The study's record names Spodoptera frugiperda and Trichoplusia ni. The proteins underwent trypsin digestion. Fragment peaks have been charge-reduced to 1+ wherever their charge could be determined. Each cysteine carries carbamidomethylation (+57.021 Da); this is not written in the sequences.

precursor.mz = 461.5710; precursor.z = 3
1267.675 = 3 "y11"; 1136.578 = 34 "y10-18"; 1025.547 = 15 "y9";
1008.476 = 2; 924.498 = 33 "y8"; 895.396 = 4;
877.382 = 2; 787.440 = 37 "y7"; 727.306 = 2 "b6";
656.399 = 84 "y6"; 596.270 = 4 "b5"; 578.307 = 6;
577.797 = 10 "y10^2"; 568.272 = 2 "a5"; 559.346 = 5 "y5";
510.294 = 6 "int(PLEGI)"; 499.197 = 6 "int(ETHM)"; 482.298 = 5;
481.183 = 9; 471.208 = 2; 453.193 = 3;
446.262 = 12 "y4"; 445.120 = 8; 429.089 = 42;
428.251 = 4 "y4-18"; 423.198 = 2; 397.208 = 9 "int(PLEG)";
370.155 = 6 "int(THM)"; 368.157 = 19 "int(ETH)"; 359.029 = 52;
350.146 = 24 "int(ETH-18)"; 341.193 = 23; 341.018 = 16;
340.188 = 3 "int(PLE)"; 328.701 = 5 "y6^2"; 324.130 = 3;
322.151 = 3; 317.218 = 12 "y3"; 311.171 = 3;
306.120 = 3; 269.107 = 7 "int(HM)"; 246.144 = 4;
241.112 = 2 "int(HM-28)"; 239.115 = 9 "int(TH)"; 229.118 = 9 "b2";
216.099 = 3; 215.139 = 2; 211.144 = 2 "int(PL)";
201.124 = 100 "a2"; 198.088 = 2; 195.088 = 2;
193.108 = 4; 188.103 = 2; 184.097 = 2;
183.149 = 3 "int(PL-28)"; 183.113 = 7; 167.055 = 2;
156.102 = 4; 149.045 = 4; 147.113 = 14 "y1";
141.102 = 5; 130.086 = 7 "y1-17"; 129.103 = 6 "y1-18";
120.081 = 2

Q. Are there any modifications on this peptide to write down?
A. None to report.

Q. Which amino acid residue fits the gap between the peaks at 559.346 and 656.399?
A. The observed gap, 97.053, agrees with the residue mass of proline (P), 97.053.

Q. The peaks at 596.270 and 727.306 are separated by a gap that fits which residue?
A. The step is 131.036; methionine (M) has residue mass 131.040 and matches it.

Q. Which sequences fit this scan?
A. DLETHMPLEGIK
Estimated confidence: 99%

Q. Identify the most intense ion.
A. m/z 201.124 is due to a2, that is, the first 2 residues (DL), charge 1+, minus CO.